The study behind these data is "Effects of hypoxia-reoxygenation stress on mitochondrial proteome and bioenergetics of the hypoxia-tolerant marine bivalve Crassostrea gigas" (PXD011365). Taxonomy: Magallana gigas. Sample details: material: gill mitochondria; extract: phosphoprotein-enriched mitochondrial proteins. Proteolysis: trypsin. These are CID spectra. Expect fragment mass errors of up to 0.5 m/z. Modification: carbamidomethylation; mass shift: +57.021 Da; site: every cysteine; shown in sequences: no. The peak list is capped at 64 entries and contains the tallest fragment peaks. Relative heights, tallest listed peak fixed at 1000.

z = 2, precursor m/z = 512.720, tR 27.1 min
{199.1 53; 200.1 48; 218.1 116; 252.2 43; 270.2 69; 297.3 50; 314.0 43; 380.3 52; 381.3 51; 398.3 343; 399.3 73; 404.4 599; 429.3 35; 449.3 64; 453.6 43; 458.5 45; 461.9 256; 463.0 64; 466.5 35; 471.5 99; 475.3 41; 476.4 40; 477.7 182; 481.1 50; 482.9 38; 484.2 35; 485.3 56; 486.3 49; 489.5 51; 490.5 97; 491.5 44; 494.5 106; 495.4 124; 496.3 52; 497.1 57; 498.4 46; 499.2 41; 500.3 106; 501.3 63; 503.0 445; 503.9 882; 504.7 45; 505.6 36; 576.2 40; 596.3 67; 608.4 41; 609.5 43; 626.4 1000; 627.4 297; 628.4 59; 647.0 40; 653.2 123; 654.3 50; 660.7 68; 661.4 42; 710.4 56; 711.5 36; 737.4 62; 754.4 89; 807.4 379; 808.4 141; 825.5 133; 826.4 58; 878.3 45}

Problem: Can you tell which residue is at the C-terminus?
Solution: Lysine (K).

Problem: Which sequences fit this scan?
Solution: CGPGGFCAAK - 0.99

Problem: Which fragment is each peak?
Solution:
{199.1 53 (unknown); 200.1 48 (unknown); 218.1 116 (y2 or b2); 252.2 43 (unknown); 270.2 69 (unknown); 297.3 50 (unknown); 314.0 43 (unknown); 380.3 52 (unknown); 381.3 51 (unknown); 398.3 343 (unknown); 399.3 73 (unknown); 404.4 599 (y8^2); 429.3 35 (unknown); 449.3 64 (y4); 453.6 43 (unknown); 458.5 45 (unknown); 461.9 256 (unknown); 463.0 64 (unknown); 466.5 35 (unknown); 471.5 99 (unknown); 475.3 41 (unknown); 476.4 40 (unknown); 477.7 182 (unknown); 481.1 50 (unknown); 482.9 38 (unknown); 484.2 35 (unknown); 485.3 56 (unknown); 486.3 49 (unknown); 489.5 51 (unknown); 490.5 97 (unknown); 491.5 44 (unknown); 494.5 106 (unknown); 495.4 124 (unknown); 496.3 52 (unknown); 497.1 57 (unknown); 498.4 46 (unknown); 499.2 41 (unknown); 500.3 106 (unknown); 501.3 63 (unknown); 503.0 445 (unknown); 503.9 882 (precursor-H2O^2); 504.7 45 (unknown); 505.6 36 (unknown); 576.2 40 (b6); 596.3 67 (y5); 608.4 41 (unknown); 609.5 43 (unknown); 626.4 1000 (unknown); 627.4 297 (unknown); 628.4 59 (unknown); 647.0 40 (unknown); 653.2 123 (y6); 654.3 50 (y6+i); 660.7 68 (unknown); 661.4 42 (unknown); 710.4 56 (y7); 711.5 36 (unknown); 737.4 62 (unknown); 754.4 89 (unknown); 807.4 379 (y8); 808.4 141 (y8+i); 825.5 133 (unknown); 826.4 58 (unknown); 878.3 45 (b9)}